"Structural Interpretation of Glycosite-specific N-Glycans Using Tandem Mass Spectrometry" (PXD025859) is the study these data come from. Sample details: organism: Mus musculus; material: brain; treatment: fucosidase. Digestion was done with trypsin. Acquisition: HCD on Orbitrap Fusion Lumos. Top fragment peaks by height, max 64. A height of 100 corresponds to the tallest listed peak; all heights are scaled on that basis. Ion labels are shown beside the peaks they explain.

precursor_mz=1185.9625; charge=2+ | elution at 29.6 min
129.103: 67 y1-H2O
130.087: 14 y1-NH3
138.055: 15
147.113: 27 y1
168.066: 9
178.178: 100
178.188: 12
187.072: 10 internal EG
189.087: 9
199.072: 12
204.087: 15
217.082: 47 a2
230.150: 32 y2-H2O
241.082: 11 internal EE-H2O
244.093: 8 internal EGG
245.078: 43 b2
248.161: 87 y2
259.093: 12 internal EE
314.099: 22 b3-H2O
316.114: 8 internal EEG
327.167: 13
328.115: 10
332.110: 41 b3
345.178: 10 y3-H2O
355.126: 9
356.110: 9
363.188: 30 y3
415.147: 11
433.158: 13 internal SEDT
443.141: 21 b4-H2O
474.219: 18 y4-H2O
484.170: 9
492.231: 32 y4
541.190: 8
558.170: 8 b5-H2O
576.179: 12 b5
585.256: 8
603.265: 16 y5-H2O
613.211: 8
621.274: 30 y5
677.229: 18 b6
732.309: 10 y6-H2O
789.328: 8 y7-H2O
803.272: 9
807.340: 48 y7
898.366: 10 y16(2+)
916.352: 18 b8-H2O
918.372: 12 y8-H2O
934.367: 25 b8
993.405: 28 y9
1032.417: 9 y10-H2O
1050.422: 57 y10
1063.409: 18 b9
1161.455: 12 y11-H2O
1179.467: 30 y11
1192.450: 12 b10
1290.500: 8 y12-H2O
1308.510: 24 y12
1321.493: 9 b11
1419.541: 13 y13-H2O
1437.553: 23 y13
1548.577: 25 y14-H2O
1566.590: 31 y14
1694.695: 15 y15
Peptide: DESEDTKEEEEGGEGEEEDTK, very strong, 99%
PTMs: none; Formula: C91H139N23O51; Theoretical neutral mass: 2369.8990 Da; Mass error: +4.8 ppm; Observed mass: 2369.910 Da; Order not shown by the fragments: D1-E2, E4-D5, G13-E14, G15-E16